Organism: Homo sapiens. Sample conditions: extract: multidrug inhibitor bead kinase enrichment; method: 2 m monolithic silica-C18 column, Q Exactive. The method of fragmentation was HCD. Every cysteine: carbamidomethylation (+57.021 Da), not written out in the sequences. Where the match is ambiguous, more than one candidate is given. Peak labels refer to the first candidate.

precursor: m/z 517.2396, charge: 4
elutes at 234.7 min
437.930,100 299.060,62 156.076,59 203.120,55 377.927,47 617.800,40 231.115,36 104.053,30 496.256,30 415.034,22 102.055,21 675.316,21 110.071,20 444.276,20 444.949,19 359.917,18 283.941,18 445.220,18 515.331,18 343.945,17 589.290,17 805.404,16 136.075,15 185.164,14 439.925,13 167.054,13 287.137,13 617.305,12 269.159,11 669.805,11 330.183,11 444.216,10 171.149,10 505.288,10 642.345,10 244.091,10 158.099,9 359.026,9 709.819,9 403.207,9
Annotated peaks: 156.076 y1, 269.159 y2, 505.288 y4, 642.345 y5, 805.404 y6, 403.207 y6(2+), 496.256 y8(2+), 589.290 y10(2+), 617.800 y11(2+), 675.316 y12(2+), 231.115 b2, 330.183 b3, 709.819 y13-H2O(2+), 203.120 a2, 244.091 NE internal, 102.055 Imm-E, 104.053 Imm-M, 110.071 Imm-H, 136.075 Imm-Y
Candidates, best first: {"MVVNEGSDGGQ(deam)SVYHVHLH": "near certain"}
Precursor mass error: -1.5 ppm | Explained intensity: 48% | Backbone bonds with an ion: 11 of 18 | Organism: Homo sapiens | Precursor neutral mass: 2064.929 Da | Order not shown by the fragments: M1-V2, N4-S7, G10-Q11, S12-V13, V16-H17